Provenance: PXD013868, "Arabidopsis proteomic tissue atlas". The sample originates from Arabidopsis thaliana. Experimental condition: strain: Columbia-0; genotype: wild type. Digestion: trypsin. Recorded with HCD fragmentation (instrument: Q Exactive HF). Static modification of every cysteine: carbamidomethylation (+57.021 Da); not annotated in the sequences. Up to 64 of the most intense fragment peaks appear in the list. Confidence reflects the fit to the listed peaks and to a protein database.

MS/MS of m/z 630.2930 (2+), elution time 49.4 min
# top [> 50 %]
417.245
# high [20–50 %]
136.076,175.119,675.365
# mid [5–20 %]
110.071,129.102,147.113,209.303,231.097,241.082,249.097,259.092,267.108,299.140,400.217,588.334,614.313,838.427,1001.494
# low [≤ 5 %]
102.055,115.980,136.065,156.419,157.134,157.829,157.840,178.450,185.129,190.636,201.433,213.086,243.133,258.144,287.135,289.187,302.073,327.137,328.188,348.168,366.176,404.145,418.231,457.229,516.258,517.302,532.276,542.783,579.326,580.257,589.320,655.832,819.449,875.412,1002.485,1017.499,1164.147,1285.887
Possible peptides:
* EEYYSAVEAAK: 0.99
PTMs: none
Molecular formula: C56H82N12O21
Intensity explained: 36%
Cleavages seen: 8 of 10
Measured neutral mass: 1258.571 Da
Peak annotations: a1 = 102.06, y1-H2O = 129.10, imm Y = 136.08, y1 = 147.11, a2 = 231.10, b2-H2O = 241.08, internal SAV = 258.14, b2 = 259.09, y3 = 289.19, y4-H2O = 400.22, b3-H2O = 404.15, y4 = 418.23, y5 = 517.30, y6 = 588.33, y7 = 675.37, y8 = 838.43, y9 = 1001.49